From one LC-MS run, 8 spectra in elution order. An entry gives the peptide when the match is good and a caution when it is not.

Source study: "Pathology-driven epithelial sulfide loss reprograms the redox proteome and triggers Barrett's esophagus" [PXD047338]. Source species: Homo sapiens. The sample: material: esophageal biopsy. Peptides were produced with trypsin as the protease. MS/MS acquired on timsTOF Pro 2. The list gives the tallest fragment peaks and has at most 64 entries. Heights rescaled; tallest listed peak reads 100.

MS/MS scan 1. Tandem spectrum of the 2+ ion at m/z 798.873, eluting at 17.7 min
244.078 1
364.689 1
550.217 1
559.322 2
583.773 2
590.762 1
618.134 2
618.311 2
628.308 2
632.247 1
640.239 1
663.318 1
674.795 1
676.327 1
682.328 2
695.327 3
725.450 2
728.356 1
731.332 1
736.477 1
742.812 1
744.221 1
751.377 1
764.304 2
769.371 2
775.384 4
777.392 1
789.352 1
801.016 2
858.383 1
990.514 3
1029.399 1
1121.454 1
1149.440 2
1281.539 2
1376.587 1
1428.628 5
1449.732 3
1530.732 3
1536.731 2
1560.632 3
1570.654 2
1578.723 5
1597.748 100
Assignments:
559.322	y5
775.384	y7 +TD
990.514	y9 +SK
1376.587	b12-17
Suggested sequence: FSEENSKTDQNLGK [60%]

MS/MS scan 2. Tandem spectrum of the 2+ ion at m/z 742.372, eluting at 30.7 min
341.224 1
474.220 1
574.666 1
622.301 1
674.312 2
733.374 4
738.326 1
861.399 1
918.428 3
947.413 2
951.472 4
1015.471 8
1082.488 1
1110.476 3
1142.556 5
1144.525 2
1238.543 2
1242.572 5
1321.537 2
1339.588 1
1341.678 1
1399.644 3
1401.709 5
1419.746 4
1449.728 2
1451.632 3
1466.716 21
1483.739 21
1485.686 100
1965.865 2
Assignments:
861.399	y7
918.428	y8 +G
1015.471	y9 +P
341.224	b3 +QLV
733.374	p-18^2
1483.739	p
Suggested sequence: QLVQPGPHAM[Oxidation]YAR [90%]
Formula: C65H102N20O18S
From protein: Serine protease 27 (PRSS27, Q9BQR3)
Residues: 94-106

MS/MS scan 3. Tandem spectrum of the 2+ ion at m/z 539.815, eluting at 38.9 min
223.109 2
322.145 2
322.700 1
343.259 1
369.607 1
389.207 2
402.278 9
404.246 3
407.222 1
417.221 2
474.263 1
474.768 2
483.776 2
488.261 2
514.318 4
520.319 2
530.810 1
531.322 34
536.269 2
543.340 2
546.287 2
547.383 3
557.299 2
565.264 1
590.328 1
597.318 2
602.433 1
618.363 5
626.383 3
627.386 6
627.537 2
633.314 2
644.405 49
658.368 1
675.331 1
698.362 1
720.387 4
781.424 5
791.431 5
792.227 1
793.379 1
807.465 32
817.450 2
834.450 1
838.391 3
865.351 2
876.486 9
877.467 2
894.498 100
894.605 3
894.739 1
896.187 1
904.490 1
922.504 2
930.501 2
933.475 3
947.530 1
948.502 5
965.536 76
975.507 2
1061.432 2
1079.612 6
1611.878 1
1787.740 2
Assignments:
402.278	y3 +KVR
531.322	y4 +E
644.405	y5 +L
807.465	y6 +Y
894.498	y7 +S
965.536	y8 +A
876.486	y7-18
877.467	y7-17
947.530	y8-18
948.502	y8-17
474.263	y8-18^2
530.810	p-18^2
Suggested sequence: LASYLEKVR [99%]
Formula: C49H83N13O14

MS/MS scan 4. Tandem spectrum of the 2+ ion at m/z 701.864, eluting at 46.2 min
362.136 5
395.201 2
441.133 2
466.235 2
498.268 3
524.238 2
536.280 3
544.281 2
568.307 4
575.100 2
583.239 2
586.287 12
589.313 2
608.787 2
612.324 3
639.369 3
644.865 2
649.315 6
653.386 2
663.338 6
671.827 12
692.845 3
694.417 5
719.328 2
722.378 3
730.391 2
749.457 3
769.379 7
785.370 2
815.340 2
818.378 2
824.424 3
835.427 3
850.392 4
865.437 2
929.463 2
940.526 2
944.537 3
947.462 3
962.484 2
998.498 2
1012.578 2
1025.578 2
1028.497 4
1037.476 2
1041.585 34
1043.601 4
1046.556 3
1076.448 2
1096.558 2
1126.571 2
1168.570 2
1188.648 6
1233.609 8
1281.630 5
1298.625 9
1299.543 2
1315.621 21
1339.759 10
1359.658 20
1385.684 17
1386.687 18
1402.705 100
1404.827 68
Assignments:
944.537	y8
1041.585	y9 +P
362.136	b3 +DVM[Oxidation]
1028.497	b9
865.437	b8-64
692.845	p-18^2
Suggested sequence: DVM[Oxidation]PEVNKVLDK [90%]
Formula: C60H103N15O21S
From protein: Glucose-6-phosphate isomerase (GPI, P06744)
Residues: 117-128

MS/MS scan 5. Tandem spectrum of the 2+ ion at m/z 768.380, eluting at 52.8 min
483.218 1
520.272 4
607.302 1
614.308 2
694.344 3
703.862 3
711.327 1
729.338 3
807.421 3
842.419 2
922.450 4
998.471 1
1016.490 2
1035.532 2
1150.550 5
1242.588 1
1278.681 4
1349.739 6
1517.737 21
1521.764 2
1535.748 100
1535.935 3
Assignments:
520.272	y4
607.302	y5 +S
694.344	y6 +S
807.421	y7 +I
922.450	y8 +D
1035.532	y9 +I
1150.550	y10 +D
1278.681	y11 +K
703.862	y13^2 +GA
614.308	b6
729.338	b7 +D
842.419	b8 +I
1016.490	b10 +SS
1242.588	b12 +PE
483.218	b5-18
711.327	b7-18
998.471	b10-18
1535.748	p
Suggested sequence: EGAKDIDISSPEFK [99%]
Formula: C67H106N16O25
From protein: Neuroblast differentiation-associated protein AHNAK (AHNAK, Q09666)
Residues: 168-181

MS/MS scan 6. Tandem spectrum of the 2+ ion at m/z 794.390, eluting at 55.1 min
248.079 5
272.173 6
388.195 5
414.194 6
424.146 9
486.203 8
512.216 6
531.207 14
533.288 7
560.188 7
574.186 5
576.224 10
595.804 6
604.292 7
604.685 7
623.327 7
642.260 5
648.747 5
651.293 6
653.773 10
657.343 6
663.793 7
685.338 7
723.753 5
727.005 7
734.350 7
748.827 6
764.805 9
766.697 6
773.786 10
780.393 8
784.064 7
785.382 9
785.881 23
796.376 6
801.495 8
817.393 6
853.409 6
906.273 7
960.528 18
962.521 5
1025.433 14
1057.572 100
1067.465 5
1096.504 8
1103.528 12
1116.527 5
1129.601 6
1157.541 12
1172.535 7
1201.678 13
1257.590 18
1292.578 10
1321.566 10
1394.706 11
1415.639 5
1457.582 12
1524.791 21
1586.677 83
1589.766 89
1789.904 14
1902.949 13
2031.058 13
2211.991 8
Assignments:
960.528	y8
1057.572	y9 +P
531.207	b6
785.382	p-18^2
785.881	p-17^2
Suggested sequence: ATDGDAPPNANILYR [60%]

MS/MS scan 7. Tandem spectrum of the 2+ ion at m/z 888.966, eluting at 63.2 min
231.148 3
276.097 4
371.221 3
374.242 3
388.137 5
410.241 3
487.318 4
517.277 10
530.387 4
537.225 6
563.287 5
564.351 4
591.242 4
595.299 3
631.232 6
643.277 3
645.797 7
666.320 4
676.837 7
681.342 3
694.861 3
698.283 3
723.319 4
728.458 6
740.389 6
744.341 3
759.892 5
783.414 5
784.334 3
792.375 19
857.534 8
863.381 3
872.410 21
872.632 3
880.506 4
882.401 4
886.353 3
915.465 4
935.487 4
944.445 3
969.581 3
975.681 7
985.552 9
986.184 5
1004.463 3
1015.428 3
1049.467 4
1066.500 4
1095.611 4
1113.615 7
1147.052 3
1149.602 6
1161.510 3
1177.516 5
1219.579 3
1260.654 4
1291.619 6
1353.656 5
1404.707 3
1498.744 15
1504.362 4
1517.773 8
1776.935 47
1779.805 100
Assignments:
374.242	y3 +QVK
487.318	y4 +I
728.458	y6 +QI
985.552	y8 +QE
1113.615	y9 +Q
1260.654	y10 +M[Oxidation]
694.861	y11^2 +Q
517.277	b4
792.375	b6 +M[Oxidation]Q
1049.467	b8 +QE
1177.516	b9 +Q
1095.611	y9-18
1498.744	y12-18
Suggested sequence: FLQQM[Oxidation]QQEQIIQVK [99%]
Formula: C78H129N21O24S
From protein: Eukaryotic translation initiation factor 2D (EIF2D, P41214)
Residues: 320-333

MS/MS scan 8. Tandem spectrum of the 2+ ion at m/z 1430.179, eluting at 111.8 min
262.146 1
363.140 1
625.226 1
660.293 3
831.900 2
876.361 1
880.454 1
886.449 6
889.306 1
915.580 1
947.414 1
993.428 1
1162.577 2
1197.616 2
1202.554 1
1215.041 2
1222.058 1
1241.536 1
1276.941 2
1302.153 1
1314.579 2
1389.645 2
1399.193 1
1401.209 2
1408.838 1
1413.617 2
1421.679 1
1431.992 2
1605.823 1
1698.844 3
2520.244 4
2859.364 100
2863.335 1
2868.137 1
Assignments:
262.146	y2 +SR
886.449	y8
1698.844	y16
363.140	b3 +NM[Oxidation]T
660.293	b6 +SPI
993.428	b9 +ADF
1241.536	b12-17
1421.679	p-17^2
2859.364	p
Suggested sequence: NM[Oxidation]TSPIADFPAPPPYSAVTPPPDAFSR [60%]